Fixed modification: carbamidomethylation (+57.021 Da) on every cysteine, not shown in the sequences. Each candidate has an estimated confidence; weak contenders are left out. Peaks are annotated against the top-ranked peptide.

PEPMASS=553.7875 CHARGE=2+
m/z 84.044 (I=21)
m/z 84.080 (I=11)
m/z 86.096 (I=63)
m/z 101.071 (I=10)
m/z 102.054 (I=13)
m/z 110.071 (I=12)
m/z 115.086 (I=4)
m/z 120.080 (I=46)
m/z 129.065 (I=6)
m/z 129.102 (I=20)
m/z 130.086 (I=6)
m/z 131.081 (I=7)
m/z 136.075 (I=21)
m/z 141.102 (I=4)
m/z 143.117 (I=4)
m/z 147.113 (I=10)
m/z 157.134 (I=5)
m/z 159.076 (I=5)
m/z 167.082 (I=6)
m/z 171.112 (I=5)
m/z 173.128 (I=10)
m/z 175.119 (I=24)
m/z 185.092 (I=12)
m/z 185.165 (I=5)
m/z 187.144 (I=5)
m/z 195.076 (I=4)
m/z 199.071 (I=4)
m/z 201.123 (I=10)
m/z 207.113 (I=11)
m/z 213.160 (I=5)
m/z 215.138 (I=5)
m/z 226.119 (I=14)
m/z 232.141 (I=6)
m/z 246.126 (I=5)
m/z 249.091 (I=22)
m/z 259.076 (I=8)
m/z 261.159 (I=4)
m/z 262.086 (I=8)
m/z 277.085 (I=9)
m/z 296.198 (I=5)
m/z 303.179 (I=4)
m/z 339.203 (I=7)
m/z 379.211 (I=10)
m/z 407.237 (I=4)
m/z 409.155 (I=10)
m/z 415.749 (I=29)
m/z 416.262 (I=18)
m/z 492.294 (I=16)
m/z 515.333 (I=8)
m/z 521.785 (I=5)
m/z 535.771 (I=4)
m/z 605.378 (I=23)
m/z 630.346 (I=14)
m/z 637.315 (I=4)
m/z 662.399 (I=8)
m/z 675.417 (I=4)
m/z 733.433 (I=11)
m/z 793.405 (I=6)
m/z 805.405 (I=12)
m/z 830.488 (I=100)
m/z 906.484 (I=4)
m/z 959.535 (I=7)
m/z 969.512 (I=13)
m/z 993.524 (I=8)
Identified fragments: {"y1 +R": 175.119, "y2 +G": 232.141, "y3 +F": 379.211, "y4 +L": 492.294, "y5 +L": 605.378, "y6 +Q": 733.433, "y7 +P": 830.488, "y7++": 415.749, "y8 +E": 959.535, "b2 +M(+15.99)E": 277.085, "y7-NH3++": 407.237, "b2-H2O": 259.076, "a2": 249.091, "parent-CH4SO++": 521.785, "int(PQ)": 226.119, "int(LF)": 261.159, "int(PQL)": 339.203, "imm E-H2O": 84.044, "imm L/I": 86.096, "imm Q": 101.071, "imm E": 102.054, "imm F": 120.080}
Candidate: M(+15.99)EPQLLFGR
ID confidence: 99%
Could also be: -
Intensity explained: 57% | Cleavages seen: 8 of 8 | From protein: RNA helicase (TGME49_298020, S8GUE5) | Residues: 623-631 | Protein's organism: Toxoplasma gondii | Measured neutral mass: 1105.560 Da
Probably co-isolated: M(+15.99)NFQQSDEFVLQR, charge 3, m/z 553.26; its peaks: b2 262.086, y2 303.179, b3 409.155, y3 416.262, y4 515.333, y5 662.399

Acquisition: The analysed material came from Toxoplasma gondii ME49. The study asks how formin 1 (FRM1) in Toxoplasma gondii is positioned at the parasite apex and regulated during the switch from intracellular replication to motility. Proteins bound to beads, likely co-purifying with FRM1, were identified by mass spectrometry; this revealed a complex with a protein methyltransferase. Sample details: strain: ME49; extract: in-gel tryptic digest. Proteins were digested with trypsin. Mass spectrometer: Orbitrap Eclipse.